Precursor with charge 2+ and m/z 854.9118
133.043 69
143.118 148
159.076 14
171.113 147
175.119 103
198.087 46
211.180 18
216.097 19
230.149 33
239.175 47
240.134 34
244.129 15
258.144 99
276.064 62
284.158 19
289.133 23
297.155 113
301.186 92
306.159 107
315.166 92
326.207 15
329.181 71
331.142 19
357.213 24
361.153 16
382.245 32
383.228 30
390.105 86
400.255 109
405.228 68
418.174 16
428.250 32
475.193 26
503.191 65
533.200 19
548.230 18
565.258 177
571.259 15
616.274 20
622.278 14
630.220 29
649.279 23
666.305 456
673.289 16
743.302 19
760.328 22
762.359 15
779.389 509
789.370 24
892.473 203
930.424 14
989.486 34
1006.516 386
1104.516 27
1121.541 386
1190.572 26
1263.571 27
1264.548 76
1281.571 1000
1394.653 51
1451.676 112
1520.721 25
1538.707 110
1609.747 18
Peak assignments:
m/z 175.119: y1 +R
m/z 306.159: y2 +M
m/z 405.228: y3 +V
m/z 565.258: y4 +C[+57.0215]
m/z 666.305: y5 +T
m/z 779.389: y6 +L
m/z 892.473: y7 +L
m/z 1006.516: y8 +N
m/z 1121.541: y9 +D
m/z 1281.571: y10 +C[+57.0215]
m/z 1394.653: y11 +I
m/z 1451.676: y12 +G
m/z 1538.707: y13 +S
m/z 1609.747: y14 +A
m/z 171.113: b2 +VA
m/z 258.144: b3 +S
m/z 315.166: b4 +G
m/z 428.250: b5 +I
m/z 289.133: y2-NH3
m/z 548.230: y4-NH3
m/z 649.279: y5-NH3
m/z 762.359: y6-NH3
m/z 989.486: y8-NH3
m/z 1104.516: y9-NH3
m/z 1263.571: y10-H2O
m/z 1264.548: y10-NH3
m/z 240.134: b3-H2O
m/z 297.155: b4-H2O
m/z 143.118: a2
m/z 230.149: a3
m/z 400.255: a5
m/z 159.076: internal AS
m/z 198.087: internal ASG-H2O
m/z 216.097: internal ASG
m/z 276.064: internal C[+57.0215]D
m/z 329.181: internal ASGI
m/z 331.142: internal GIC[+57.0215]
m/z 361.153: internal TC[+57.0215]V
m/z 390.105: internal C[+57.0215]DN
m/z 418.174: internal SGIC[+57.0215]
m/z 503.191: internal IC[+57.0215]DN
m/z 133.043: imm C(cam)
Best candidate: VASGIC[+57.0215]DNLLTC[+57.0215]VMR
Est. probability: 0.99
Alternative assignments: none close
Modified residues: carbamidomethylation on C6 and carbamidomethylation on C12
Calculated monoisotopic mass: 1707.8106 Da
Precursor error: -0.9 ppm
Intensity explained: 90%
Cleavages seen: 14 of 14
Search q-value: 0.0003
Stretches of unproven order: none

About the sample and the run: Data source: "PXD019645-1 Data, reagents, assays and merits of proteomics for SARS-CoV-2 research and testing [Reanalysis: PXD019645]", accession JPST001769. The data also served to build spectral libraries for DIA and PRM assays of SARS-CoV-2 proteins. Cleavage enzyme: trypsin. Instrument for these spectra: Orbitrap Fusion Lumos.